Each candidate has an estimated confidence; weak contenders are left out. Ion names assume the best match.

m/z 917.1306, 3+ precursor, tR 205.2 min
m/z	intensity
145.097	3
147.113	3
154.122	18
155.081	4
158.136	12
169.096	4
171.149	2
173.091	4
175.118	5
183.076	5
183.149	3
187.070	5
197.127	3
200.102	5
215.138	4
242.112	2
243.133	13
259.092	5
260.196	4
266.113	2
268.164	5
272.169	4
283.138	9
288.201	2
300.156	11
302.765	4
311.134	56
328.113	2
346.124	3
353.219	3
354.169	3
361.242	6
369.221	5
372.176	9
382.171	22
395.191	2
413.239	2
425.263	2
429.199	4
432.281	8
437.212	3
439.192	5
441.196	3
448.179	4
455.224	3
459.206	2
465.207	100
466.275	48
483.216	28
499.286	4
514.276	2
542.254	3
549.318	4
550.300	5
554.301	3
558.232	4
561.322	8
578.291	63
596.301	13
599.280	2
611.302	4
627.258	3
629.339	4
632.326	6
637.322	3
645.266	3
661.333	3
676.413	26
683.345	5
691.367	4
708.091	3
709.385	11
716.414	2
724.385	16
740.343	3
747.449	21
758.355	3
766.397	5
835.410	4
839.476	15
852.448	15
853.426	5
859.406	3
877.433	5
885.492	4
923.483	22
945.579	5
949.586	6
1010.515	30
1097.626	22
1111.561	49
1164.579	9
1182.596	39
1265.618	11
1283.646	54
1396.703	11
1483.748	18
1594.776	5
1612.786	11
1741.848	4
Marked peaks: 147.113 = y1 +K | 260.196 = y2 +L | 361.242 = y3 +T | 432.281 = y4 +A | 561.322 = y5 +E | 724.385 = y6 +Y | 852.448 = y7 +Q | 923.483 = y8 +A | 1010.515 = y9 +S | 1111.561 = y10 +T | 1182.596 = y11 +A | 1283.646 = y12 +T | 1483.748 = y14 +SL | 1612.786 = y15 +E | 1741.848 = y16 +E | 183.076 = b2 +(-17.03)-QA | 311.134 = b3 +Q | 382.171 = b4 +A | 483.216 = b5 +T | 596.301 = b6 +L | 709.385 = b7 +L | 766.397 = b8 +G | 835.410 = y7-NH3 | 1164.579 = y11-H2O | 1265.618 = y12-H2O | 1594.776 = y15-H2O | 465.207 = b5-H2O | 578.291 = b6-H2O | 691.367 = b7-H2O | 877.433 = b9-H2O | 155.081 = a2 | 283.138 = a3 | 455.224 = a5 | 145.097 = AT-CO internal | 173.091 = AT internal | 187.070 = GE internal | 197.127 = TL-H2O internal | 200.102 = AQ internal | 215.138 = TL internal | 243.133 = EL internal | 259.092 = EE internal | 300.156 = LGE internal | 328.113 = EES-H2O internal | 346.124 = EES internal | 372.176 = ELE internal | 413.239 = LLGE internal | 429.199 = GELE internal | 459.206 = LEES internal
Sequences that fit:
#1 (-17.03)-QAQATLLGELEESLTATSAQYEATLK, 99%
Modified residues: cyclisation to pyroglutamate on the N-terminus; Elemental formula: C119H193N29O45; Error: -0.2 ppm; Share of listed intensity explained: 69%; Bond coverage: 22 of 25; From protein: CBM20 domain-containing protein (CHLRE_11g467712v5, A0A2K3D7T6); Organism: Chlamydomonas reinhardtii; Observed mass: 2748.370 Da; Order not shown by the fragments: Q1-A2, E9-L10, S13-L14

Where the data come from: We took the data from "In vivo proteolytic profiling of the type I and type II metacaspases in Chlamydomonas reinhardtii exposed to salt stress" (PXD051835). This sample is of Chlamydomonas reinhardtii origin. Digestion enzyme: trypsin. These spectra were measured on Q Exactive HF.